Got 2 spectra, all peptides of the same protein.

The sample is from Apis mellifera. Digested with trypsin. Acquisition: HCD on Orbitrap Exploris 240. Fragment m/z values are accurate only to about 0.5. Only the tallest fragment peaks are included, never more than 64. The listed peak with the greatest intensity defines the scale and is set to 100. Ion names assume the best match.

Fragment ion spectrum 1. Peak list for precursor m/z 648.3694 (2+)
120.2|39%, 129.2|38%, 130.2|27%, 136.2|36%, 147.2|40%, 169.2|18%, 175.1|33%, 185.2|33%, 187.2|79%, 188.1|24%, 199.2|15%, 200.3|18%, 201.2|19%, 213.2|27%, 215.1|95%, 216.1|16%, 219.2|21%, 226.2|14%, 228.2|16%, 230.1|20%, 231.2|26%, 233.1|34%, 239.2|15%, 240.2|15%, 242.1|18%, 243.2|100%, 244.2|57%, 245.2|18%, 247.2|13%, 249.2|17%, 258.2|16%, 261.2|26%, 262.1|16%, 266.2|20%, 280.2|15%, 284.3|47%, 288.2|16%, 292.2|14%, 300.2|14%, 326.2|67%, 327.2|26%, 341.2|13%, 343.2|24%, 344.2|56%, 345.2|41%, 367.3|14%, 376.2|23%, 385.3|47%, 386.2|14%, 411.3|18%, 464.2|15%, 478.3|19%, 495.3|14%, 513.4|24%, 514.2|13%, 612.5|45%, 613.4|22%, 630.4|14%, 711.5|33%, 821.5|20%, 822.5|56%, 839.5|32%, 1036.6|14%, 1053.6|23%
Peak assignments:
147.2 y1
284.3 y2
385.3 y3
513.4 y4
612.5 y5
711.5 y6
839.5 y7
1053.6 y9
243.2 b2
344.2 b3
129.2 y1-H2O
266.2 y2-H2O
367.3 y3-H2O
495.3 y4-H2O
821.5 y7-H2O
326.2 b3-H2O
215.1 a2
386.2 y3 iso1
613.4 y5 iso1
Sequences that fit: {"LETIQVVQTHK": "99%"}

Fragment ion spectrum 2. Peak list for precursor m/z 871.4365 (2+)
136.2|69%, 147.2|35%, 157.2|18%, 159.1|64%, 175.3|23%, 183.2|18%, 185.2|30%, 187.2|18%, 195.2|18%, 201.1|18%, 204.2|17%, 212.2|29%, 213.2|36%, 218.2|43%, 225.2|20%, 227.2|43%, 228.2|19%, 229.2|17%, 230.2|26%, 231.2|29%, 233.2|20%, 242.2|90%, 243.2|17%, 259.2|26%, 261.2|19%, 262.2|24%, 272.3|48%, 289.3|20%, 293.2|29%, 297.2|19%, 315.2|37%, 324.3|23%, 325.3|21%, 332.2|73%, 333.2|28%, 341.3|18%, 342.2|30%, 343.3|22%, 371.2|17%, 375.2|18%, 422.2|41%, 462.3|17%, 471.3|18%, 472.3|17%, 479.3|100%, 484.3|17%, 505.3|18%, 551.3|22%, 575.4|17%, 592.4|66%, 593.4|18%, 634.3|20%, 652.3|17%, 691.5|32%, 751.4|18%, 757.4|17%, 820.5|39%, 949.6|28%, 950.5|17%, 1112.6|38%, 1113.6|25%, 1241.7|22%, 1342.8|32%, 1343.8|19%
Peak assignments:
147.2 y1
218.2 y2
332.2 y3
479.3 y4
592.4 y5
691.5 y6
820.5 y7
949.6 y8
1112.6 y9
1241.7 y10
1342.8 y11
159.1 b2
272.3 b3
201.1 y2-NH3
315.2 y3-NH3
462.3 y4-NH3
575.4 y5-NH3
484.3 b5-NH3
136.2 imm. Y
593.4 y5 iso1
950.5 y8 iso1
1113.6 y9 iso1
1343.8 y11 iso1
Sequences that fit: {"SALQTEYEEVLFNAK": "99%"}

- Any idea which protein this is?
  RANBP2-like and GRIP domain-containing protein 5/6 isoform X1 (LOC726272, A0A7M7LNT8).